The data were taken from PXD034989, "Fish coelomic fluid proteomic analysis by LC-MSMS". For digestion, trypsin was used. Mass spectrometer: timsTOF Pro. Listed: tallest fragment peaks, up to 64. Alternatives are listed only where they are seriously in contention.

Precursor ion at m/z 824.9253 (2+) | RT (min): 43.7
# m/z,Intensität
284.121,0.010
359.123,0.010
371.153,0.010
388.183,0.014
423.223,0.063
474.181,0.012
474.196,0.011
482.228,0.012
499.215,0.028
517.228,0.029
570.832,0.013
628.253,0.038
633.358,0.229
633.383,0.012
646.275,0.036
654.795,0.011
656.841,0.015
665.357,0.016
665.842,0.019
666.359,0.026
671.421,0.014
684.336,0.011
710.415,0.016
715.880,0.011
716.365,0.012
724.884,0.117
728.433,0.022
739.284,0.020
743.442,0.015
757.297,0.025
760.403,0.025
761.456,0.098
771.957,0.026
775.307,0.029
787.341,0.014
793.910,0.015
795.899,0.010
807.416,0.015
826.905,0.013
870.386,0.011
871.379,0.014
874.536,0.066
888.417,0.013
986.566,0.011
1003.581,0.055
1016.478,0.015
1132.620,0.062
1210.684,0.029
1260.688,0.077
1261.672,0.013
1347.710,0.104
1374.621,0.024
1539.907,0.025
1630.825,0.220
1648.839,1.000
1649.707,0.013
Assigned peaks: 423.223 = y3 +FEK; 633.358 = y5 +PL; 761.456 = y6 +K; 874.536 = y7 +L; 1003.581 = y8 +E; 1132.620 = y9 +E; 1260.688 = y10 +Q; 1347.710 = y11 +S; 724.884 = y12^2 +T; 760.403 = y13^2 +A; 517.228 = b5; 646.275 = b6 +E; 775.307 = b7 +E; 1016.478 = b9 +LK; 743.442 = y6-H2O; 986.566 = y8-NH3; 665.357 = y11-H2O^2; 665.842 = y11-NH3^2; 715.880 = y12-H2O^2; 716.365 = y12-NH3^2; 284.121 = b3-H2O; 371.153 = b4-H2O; 499.215 = b5-H2O; 628.253 = b6-H2O; 757.297 = b7-H2O; 870.386 = b8-H2O; 871.379 = b8-NH3; 1648.839 = precursor; 388.183 = internal ATSQ; 474.181 = internal SQEE
Peptide: EATSQEELKPLFEK
P(correct): 0.99
Elemental formula: C73H117N17O26
Error: +0.3 ppm
Intensity explained: 78%
Backbone bonds with an ion: 10 of 13
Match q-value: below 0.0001
Neutral mass: 1647.836 Da
Residues whose order the peaks leave open: P10-L11, F12-K14